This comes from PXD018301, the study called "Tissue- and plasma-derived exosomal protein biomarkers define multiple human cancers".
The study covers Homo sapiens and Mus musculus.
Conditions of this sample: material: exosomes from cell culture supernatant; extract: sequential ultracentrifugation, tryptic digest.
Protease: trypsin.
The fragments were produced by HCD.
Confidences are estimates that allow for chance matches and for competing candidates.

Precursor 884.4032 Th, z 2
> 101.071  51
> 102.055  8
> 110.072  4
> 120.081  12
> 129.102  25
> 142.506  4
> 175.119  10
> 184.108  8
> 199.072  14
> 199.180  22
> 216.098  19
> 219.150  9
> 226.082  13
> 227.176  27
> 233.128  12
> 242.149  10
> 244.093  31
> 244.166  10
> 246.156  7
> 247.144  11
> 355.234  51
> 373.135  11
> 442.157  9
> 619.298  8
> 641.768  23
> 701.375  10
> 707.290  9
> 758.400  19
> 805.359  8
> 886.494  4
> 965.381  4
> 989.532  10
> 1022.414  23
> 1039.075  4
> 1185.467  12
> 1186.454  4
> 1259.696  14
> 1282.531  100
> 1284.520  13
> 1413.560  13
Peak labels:
* 101.071 = immonium Q
* 102.055 = immonium E
* 175.119 = y(1)+
* 199.180 = a(2)+
* 227.176 = b(2)+
* 242.149 = LQ internal
* 246.156 = y(2)+
* 355.234 = b(3)+
* 619.298 = y(5)+
* 641.768 = y(11)++
* 707.290 = y(12)++
* 805.359 = y(7)+
* 1022.414 = y(9)+
* 1185.467 = y(10)+
* 1282.531 = y(11)+
* 1413.560 = y(12)+
Candidates:
#1 LLQMPYGC[+57.0215]GEQNMAR 99%
Modifications: carbamidomethylation on C8 | Precursor error: +0.9 ppm | Taxon: Bos taurus | Neutral mass: 1766.792 Da | Peptide ends: one end was not made by the enzyme | Residues whose order the peaks leave open: G7-C8, G9-E10, Q11-M13